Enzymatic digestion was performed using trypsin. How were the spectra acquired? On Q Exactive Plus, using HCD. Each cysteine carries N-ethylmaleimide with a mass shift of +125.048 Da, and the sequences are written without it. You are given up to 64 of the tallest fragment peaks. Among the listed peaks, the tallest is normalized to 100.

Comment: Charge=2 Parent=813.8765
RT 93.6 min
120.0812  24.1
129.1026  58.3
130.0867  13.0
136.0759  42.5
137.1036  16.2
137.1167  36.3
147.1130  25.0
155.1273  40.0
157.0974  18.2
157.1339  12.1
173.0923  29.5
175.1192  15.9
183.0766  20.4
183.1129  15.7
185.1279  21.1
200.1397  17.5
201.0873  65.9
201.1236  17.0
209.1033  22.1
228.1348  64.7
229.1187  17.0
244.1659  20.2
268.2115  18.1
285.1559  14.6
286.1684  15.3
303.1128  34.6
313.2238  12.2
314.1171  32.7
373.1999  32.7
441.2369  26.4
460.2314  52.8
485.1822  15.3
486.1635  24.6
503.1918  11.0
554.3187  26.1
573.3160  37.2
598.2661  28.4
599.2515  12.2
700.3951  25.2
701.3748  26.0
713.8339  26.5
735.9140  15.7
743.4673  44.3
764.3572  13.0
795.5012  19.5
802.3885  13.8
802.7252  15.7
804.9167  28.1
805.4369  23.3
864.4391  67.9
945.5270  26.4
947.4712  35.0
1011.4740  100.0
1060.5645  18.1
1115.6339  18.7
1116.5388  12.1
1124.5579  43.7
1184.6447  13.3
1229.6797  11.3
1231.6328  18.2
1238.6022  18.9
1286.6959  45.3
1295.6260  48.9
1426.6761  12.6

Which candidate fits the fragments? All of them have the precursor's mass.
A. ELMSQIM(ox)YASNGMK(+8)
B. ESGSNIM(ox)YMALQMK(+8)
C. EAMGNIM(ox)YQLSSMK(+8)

(C)
Matches among the b and y ions: 2 for A, 2 for B and 15 for C.

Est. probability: 99%
Assignments:
- 1011.4740: y8
- 864.4391: y7
- 201.0873: b2
- 228.1348: internal NI
- 460.2314: y4
- 1295.6260: y11
- 1124.5579: y9
- 136.0759: Imm-Y
- 155.1273: y1
- 573.3160: y5
- 137.1167: y1-H2O
- 947.4712: y8-CH4SO
- 303.1128: internal MGN
- 314.1171: b3-H2O
- 373.1999: y3
- 173.0923: a2
- 598.2661: b6-H2O
- 713.8339: y12 2+
- 701.3748: y6
- 486.1635: b5-NH3
- 183.0766: b2-H2O
- 1238.6022: y10
- 1060.5645: y9-CH4SO
- 200.1397: internal NI-CO
- 201.1236: internal LS
- 183.1129: internal LS-H2O
- 286.1684: y2
- 485.1822: b5-H2O
- 285.1559: internal GNI
- 1426.6761: y12
- 599.2515: b6-NH3
- 503.1918: b5